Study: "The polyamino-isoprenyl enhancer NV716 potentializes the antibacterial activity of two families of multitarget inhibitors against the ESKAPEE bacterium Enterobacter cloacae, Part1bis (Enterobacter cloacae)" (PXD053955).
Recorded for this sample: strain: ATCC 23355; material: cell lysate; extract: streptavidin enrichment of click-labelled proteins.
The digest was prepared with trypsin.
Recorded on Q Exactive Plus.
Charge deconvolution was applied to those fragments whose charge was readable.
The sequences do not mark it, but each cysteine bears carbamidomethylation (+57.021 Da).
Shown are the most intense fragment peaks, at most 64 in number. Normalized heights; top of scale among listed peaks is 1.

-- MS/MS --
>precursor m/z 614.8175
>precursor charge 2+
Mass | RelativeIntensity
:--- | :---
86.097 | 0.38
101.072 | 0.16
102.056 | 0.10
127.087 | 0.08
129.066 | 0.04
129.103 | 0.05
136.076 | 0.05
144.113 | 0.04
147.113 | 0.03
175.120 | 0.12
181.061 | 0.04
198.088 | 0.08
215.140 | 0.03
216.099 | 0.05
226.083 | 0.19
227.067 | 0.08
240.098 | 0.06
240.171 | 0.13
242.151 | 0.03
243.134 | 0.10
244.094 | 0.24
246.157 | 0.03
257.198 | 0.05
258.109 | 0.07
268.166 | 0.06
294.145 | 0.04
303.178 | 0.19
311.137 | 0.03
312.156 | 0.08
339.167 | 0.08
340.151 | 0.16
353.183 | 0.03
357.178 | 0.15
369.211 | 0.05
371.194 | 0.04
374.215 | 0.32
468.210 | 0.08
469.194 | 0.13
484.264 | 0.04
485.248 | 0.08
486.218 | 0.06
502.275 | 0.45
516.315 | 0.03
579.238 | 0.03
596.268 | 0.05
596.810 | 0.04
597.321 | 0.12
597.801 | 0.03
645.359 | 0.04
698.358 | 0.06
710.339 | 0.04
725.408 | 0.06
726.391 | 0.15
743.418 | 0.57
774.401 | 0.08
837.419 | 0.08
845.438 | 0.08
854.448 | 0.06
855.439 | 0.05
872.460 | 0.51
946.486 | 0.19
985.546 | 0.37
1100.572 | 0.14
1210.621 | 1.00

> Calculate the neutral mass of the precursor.
1227.620 Da, calculated as (m/z − 1.00728) × 2.

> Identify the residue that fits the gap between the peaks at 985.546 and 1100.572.
The gap equals 115.026 and corresponds to aspartate (D), which has a residue mass of 115.027.

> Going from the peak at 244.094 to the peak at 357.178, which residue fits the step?
The interval measures 113.084 and matches leucine or isoleucine (L/I), residue mass 113.084.

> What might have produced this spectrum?
QDLEQLQAGAR [0.99]

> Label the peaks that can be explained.
mz,ion
175.12,y1
246.16,y2
303.18,y3
374.22,y4
502.28,y5
743.42,y7
872.46,y8
985.55,y9
1100.57,y10
244.09,b2
357.18,b3
486.22,b4
485.25,y5-NH3
726.39,y7-NH3
854.45,y8-H2O
855.44,y8-NH3
226.08,b2-H2O
227.07,b2-NH3
339.17,b3-H2O
340.15,b3-NH3
468.21,b4-H2O
469.19,b4-NH3
596.27,b5-H2O
710.34,b6-NH3
837.42,b7-H2O
101.07,a1
216.10,a2
129.07,internal AG
215.14,internal LE-CO
240.10,internal EQ-H2O
242.15,internal QL
243.13,internal LE
258.11,internal EQ
353.18,internal LEQ-H2O
371.19,internal LEQ
86.10,L/I immonium
102.06,E immonium